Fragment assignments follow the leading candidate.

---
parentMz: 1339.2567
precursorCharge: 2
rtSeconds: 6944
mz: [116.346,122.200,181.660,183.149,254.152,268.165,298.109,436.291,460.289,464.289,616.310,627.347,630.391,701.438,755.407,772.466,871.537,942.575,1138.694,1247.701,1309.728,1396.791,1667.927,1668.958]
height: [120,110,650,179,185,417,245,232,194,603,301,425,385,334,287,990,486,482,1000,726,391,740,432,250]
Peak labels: 460.289 y4, 630.391 y6, 701.438 y7, 772.466 y8, 871.537 y9, 942.575 y10, 1138.694 y12, 1396.791 y15, 1667.927 y18, 254.152 int. GPV, 268.165 int. PLG, 464.289 int. PLGPV, 616.310 int. PVYQAG, 627.347 int. PLGPVY
Rank 1: LAPLGPVYQAGTLSGNPVAVAAGLATLR (high)
Calculated monoisotopic mass: 2676.4963 Da; Precursor mass error: +1.0 ppm; Matched intensity: 69%; From protein: Glutamate-1-semialdehyde 2,1-aminomutase (hemL, P9WMN9); Residues: 318-345; Organism: Mycobacterium tuberculosis; Measured neutral mass: 2676.499 Da; Residues whose order the peaks leave open: L1-A10, G11-L13, S14-N16, P17-V18, G23-L24, A25-R28

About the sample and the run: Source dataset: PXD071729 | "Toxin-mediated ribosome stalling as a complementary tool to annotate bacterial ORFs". Source organism: Mycobacterium tuberculosis H37Rv. The study uses induction of the ribosome-stalling toxin VapC4 in Mycobacterium tuberculosis to find newly synthesized proteins and help annotate open reading frames. A vapC4 expression plasmid was induced (or not) with anhydrotetracycline in a parental strain and a vapBC4 deletion strain, and nascent proteins were labelled and enriched. The protease here was trypsin. Analysis was carried out on Orbitrap Eclipse.